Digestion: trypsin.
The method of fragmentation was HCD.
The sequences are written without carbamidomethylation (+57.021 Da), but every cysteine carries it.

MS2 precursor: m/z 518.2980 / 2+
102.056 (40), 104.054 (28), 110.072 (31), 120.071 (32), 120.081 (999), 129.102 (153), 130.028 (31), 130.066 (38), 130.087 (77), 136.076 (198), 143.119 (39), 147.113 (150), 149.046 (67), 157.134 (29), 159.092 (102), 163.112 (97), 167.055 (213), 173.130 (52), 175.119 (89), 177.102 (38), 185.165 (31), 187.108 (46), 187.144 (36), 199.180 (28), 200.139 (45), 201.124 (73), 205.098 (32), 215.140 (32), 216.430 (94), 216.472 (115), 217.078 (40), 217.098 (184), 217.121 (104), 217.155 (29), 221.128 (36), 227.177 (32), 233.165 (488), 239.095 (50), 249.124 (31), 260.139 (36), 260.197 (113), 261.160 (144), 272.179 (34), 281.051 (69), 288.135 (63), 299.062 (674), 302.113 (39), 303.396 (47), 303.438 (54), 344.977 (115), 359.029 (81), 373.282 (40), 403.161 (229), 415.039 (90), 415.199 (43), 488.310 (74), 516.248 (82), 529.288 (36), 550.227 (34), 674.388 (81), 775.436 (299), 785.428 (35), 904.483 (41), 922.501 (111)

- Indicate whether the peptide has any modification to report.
  No, none to report.

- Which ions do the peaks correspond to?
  [(147.11, "y1"), (260.20, "y2"), (373.28, "y3"), (488.31, "y4"), (674.39, "y5"), (775.44, "y6"), (922.50, "y7"), (261.16, "b2"), (129.10, "y1-H2O"), (130.09, "y1-NH3"), (233.17, "a2"), (199.18, "IL-CO internal"), (221.13, "FT-CO internal"), (227.18, "IL internal"), (249.12, "FT internal"), (260.14, "TW-CO internal"), (288.14, "TW internal"), (302.11, "WD internal"), (403.16, "TWD internal"), (415.20, "WDI internal"), (516.25, "TWDI internal"), (550.23, "FTWD internal"), (120.08, "imm F"), (159.09, "imm W")]

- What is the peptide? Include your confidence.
    LFTWDILK (0.99)

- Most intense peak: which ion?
  m/z 120.081 corresponds to imm F, i.e. the immonium ion of phenylalanine.

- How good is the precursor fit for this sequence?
  Calculated m/z 518.2973 implies an error of +1.3 ppm.